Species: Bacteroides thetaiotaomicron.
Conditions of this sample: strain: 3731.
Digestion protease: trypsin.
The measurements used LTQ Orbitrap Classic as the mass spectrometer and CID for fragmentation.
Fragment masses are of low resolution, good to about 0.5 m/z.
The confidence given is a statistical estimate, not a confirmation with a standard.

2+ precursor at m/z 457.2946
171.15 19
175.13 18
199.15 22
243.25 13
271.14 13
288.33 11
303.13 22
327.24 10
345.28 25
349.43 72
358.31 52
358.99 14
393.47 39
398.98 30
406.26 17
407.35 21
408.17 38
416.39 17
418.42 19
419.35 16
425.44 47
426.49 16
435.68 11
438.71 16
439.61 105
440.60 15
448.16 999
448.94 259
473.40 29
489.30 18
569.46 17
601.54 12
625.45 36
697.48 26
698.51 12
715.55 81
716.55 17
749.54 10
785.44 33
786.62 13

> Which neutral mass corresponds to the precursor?
Neutral mass = 2 × (m/z − 1.00728) = 912.575 Da.

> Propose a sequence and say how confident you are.
VVNKKPTK (confidence 0.99)

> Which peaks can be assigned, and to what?
199.15 (b2), 345.28 (y3), 349.43 (y6-H2O(2+)), 358.31 (y6(2+)), 398.98 (y7-H2O(2+)), 448.16 (precursor-H2O(2+)), 473.40 (y4), 697.48 (y6-H2O), 715.55 (y6), 716.55 (y6 iso1)